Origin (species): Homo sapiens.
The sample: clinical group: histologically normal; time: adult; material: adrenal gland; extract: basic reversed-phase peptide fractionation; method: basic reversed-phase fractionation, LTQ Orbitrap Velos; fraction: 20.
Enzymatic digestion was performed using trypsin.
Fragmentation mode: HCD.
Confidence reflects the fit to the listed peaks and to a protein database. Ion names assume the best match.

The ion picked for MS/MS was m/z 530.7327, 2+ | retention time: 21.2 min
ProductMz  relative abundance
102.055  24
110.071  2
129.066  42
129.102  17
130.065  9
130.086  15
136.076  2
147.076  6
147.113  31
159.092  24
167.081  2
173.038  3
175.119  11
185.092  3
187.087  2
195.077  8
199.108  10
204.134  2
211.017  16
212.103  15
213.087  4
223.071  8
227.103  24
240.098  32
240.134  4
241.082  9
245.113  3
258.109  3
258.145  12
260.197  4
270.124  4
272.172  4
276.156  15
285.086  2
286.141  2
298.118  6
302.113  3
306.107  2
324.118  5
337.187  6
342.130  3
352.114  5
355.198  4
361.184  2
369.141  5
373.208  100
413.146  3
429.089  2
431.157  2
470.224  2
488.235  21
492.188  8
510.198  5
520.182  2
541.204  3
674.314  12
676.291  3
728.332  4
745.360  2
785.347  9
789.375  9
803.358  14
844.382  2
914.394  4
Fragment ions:
m/z 147.113: y1 +K
m/z 276.156: y2 +Q(deam)
m/z 373.208: y3 +P
m/z 488.235: y4 +D
m/z 674.314: y5 +W
m/z 803.358: y6 +E
m/z 258.109: b2 +EQ
m/z 129.102: y1-H2O
m/z 130.086: y1-NH3
m/z 258.145: y2-H2O
m/z 355.198: y3-H2O
m/z 470.224: y4-H2O
m/z 785.347: y6-H2O
m/z 914.394: y7-NH3
m/z 240.098: b2-H2O
m/z 241.082: b2-NH3
m/z 369.141: b3-H2O
m/z 102.055: a1
m/z 185.092: int(DP-CO)
m/z 199.108: int(PQ(deam)-CO)
m/z 213.087: int(DP)
m/z 227.103: int(PQ(deam))
m/z 302.113: int(WD)
m/z 342.130: int(DPQ(deam))
m/z 413.146: int(EWD-H2O)
m/z 431.157: int(EWD)
m/z 159.092: immonium W
Ranking:
1. EQEWDPQ(deam)K: 70%
2. EQEWDPEK: 25%
Different peptides fit this precursor.
Observed mass: 1059.451 Da